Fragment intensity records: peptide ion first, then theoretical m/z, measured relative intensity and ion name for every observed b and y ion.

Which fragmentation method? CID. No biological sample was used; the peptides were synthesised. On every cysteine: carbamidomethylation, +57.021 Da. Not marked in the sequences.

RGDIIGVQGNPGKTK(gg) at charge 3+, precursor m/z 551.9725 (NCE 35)
261.156 [6] <y1>,
306.677 [4] <b6²⁺>,
322.690 [51] <y5²⁺>,
329.157 [4] <b3>,
356.211 [34] <b7²⁺>,
362.203 [15] <y2>,
379.711 [5] <y6²⁺>,
408.222 [5] <y7²⁺>,
420.240 [8] <b8²⁺>,
442.241 [15] <b4>,
448.751 [18] <b9²⁺>,
472.251 [8] <y8²⁺>,
490.298 [3] <y3>,
505.773 [26] <b10²⁺>,
521.786 [1] <y9²⁺>,
555.325 [12] <b5>,
582.810 [3] <b12²⁺>,
606.838 [1] <y11²⁺>,
612.346 [46] <b6>,
644.373 [100] <y5>,
646.857 [6] <b13²⁺>,
697.381 [9] <b14²⁺>,
711.415 [46] <b7>,
720.894 [2] <y13²⁺>,
758.416 [9] <y6>,
815.437 [17] <y7>,
839.473 [16] <b8>,
896.495 [8] <b9>,
943.496 [2] <y8>,
1010.538 [15] <b10>

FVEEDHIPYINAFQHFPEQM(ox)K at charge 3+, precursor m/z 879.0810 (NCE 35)
294.148 [2] <y2>,
376.187 [3] <b3>,
422.207 [3] <y3>,
435.703 [3] <b7²⁺>,
466.718 [10] <y7²⁺>,
484.230 [2] <b8²⁺>,
505.229 [6] <b4>,
530.748 [3] <y8²⁺>,
551.249 [6] <y4>,
604.282 [5] <y9²⁺>,
620.256 [10] <b5>,
622.303 [3] <b10²⁺>,
639.800 [3] <y10²⁺>,
648.302 [56] <y5>,
679.325 [8] <b11²⁺>,
696.822 [8] <y11²⁺>,
714.843 [15] <b12²⁺>,
753.364 [6] <y12²⁺>,
757.315 [35] <b6>,
788.378 [5] <b13²⁺>,
795.371 [37] <y6>,
834.896 [11] <y13²⁺>,
852.407 [48] <b14²⁺>,
870.399 [100] <b7>,
883.422 [10] <y14²⁺>,
920.936 [31] <b15²⁺>,
932.429 [26] <y7>,
939.964 [32] <y15²⁺>,
967.452 [3] <b8>,
994.471 [45] <b16²⁺>,
1008.493 [34] <y16²⁺>,
1042.997 [10] <b17²⁺>,
1060.488 [10] <y8>,
1066.007 [6] <y17²⁺>,
1107.518 [18] <b18²⁺>,
1130.515 [16] <b9>,
1171.547 [18] <b19²⁺>,
1195.050 [11] <y19²⁺>,
1207.556 [5] <y9>,
1243.599 [10] <b10>,
1244.584 [10] <y20²⁺>,
1278.594 [5] <y10>,
1357.642 [5] <b11>,
1392.636 [3] <y11>,
1428.679 [6] <b12>,
1575.748 [5] <b13>,
1703.806 [6] <b14>,
1765.837 [5] <y14>

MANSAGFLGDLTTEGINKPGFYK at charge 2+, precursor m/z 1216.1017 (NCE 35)
404.160 [1] <b4>,
457.245 [4] <y3>,
475.197 [1] <b5>,
514.266 [5] <y4>,
532.218 [2] <b6>,
611.319 [74] <y5>,
679.287 [3] <b7>,
734.396 [2] <y13²⁺>,
739.414 [15] <y6>,
792.371 [7] <b8>,
820.420 [4] <y15²⁺>,
849.392 [4] <b9>,
853.457 [33] <y7>,
876.962 [5] <y16²⁺>,
950.496 [6] <y17²⁺>,
964.419 [19] <b10>,
966.541 [9] <y8>,
979.007 [35] <y18²⁺>,
987.983 [3] <b20²⁺>,
1014.525 [15] <y19²⁺>,
1023.562 [69] <y9>,
1058.042 [27] <y20²⁺>,
1061.517 [5] <b21²⁺>,
1077.503 [10] <b11>,
1115.063 [91] <y21²⁺>,
1143.049 [5] <b22²⁺>,
1150.582 [8] <y22²⁺>,
1152.605 [26] <y10>,
1178.551 [8] <b12>,
1253.652 [34] <y11>,
1279.599 [4] <b13>,
1354.700 [46] <y12>,
1408.641 [11] <b14>,
1465.663 [4] <b15>,
1467.784 [75] <y13>,
1578.747 [10] <b16>,
1582.811 [21] <y14>,
1639.833 [100] <y15>,
1692.790 [6] <b17>,
1752.917 [43] <y16>,
1820.885 [14] <b18>,
1899.985 [8] <y17>,
1917.938 [2] <b19>,
1957.007 [19] <y18>,
1974.959 [1] <b20>

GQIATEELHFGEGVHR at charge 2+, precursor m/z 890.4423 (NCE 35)
299.171 [2] <b3>,
312.178 [4] <y2>,
370.208 [2] <b4>,
411.246 [2] <y3>,
468.268 [25] <y4>,
469.733 [3] <y8²⁺>,
471.256 [2] <b5>,
526.275 [3] <y9²⁺>,
590.797 [1] <y10²⁺>,
597.310 [8] <y5>,
600.299 [3] <b6>,
654.332 [61] <y6>,
655.318 [9] <y11²⁺>,
705.842 [18] <y12²⁺>,
729.341 [9] <b7>,
741.360 [29] <y13²⁺>,
797.902 [30] <y14²⁺>,
801.400 [78] <y7>,
803.386 [2] <b15²⁺>,
842.425 [14] <b8>,
861.932 [3] <y15²⁺>,
938.459 [100] <y8>,
979.484 [43] <b9>,
1051.543 [41] <y9>,
1126.553 [48] <b10>,
1180.586 [35] <y10>,
1183.574 [8] <b11>,
1309.628 [22] <y11>,
1312.617 [27] <b12>,
1369.638 [3] <b13>,
1410.676 [27] <y12>,
1468.707 [16] <b14>,
1481.713 [16] <y13>,
1594.797 [4] <y14>,
1605.766 [23] <b15>

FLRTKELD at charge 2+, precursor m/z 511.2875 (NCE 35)
247.129 [14] <y2>,
261.160 [5] <b2>,
323.705 [8] <b5²⁺>,
376.171 [1] <y3>,
381.211 [3] <y6²⁺>,
388.227 [19] <b6²⁺>,
417.261 [12] <b3>,
437.753 [6] <y7²⁺>,
444.769 [100] <b7²⁺>,
504.266 [2] <y4>,
518.309 [2] <b4>,
605.314 [5] <y5>,
646.404 [38] <b5>,
761.415 [11] <y6>,
775.446 [33] <b6>,
874.499 [2] <y7>,
888.530 [1] <b7>

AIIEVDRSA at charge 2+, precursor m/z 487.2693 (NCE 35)
177.087 [7] <y2>,
185.128 [26] <b2>,
298.213 [18] <b3>,
333.188 [6] <y3>,
395.209 [100] <y7²⁺>,
399.229 [12] <b7²⁺>,
427.255 [23] <b4>,
442.745 [23] <b8²⁺>,
448.215 [39] <y4>,
451.751 [4] <y8²⁺>,
526.324 [19] <b5>,
547.283 [40] <y5>,
641.350 [5] <b6>,
676.326 [57] <y6>,
789.410 [66] <y7>,
797.452 [16] <b7>,
884.484 [4] <b8>